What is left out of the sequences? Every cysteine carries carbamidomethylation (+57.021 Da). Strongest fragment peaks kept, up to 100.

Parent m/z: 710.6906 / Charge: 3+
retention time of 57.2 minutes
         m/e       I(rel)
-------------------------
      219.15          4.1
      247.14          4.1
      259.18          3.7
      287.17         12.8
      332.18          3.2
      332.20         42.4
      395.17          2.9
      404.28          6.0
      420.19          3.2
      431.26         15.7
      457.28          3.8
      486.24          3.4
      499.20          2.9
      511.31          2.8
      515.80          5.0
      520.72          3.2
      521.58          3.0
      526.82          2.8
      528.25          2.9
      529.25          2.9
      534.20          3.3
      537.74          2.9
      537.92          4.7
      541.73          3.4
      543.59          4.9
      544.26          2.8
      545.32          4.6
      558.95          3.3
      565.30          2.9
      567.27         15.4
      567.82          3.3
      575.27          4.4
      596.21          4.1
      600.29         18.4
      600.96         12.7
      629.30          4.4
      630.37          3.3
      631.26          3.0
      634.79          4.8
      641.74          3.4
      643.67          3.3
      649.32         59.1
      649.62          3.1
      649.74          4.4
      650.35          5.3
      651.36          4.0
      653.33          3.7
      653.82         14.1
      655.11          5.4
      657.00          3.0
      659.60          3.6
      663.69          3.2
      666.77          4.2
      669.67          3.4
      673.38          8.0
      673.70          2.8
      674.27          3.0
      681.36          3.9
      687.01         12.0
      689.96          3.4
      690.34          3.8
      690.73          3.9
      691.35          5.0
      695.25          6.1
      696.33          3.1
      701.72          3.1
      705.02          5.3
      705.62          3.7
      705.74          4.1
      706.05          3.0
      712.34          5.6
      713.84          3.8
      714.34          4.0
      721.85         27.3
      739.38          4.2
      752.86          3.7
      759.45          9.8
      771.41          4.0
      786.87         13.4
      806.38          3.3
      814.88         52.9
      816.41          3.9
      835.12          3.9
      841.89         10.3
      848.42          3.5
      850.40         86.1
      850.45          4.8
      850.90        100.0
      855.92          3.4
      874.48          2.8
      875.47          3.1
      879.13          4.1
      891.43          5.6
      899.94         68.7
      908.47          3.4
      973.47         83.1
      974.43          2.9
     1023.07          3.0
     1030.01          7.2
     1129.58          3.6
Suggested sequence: ALFVAGEHCDRDTLLWAR [99%]
Elemental formula: C94H144N28O27S; Calculated monoisotopic mass: 2129.0476 Da; Matched intensity: 65%; Bond coverage: 11 of 17; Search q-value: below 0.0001; Order not shown by the fragments: G6-E7, C9-D10, T13-L14, L15-R18
Fragment assignments:
internal FV-CO: 219.15
internal FV: 247.14
b3: 332.20
internal AGEH: 395.17
b4: 431.26
y8²⁺: 515.80
y4: 545.32
y15³⁺: 600.29
y16³⁺: 649.32
y10²⁺: 653.33
y17³⁺: 687.01
parent-NH3³⁺: 705.02
y11²⁺: 721.85
y6: 759.45
y13²⁺: 814.88
y14-NH3²⁺: 841.89
y14²⁺: 850.40
y14²⁺ iso1: 850.90
y7: 874.48
y15-NH3²⁺: 891.43
y15²⁺: 899.94
y16²⁺: 973.47
y17²⁺: 1030.01

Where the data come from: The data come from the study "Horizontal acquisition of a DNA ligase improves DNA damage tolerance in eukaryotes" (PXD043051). The sample comes from Adineta vaga. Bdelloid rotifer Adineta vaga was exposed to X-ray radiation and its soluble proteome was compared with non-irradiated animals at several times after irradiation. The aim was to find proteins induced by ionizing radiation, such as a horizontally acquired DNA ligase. Sample details: material: whole animal soluble protein extract. The protein sample was treated with trypsin for digestion. Acquisition instrument: timsTOF Pro.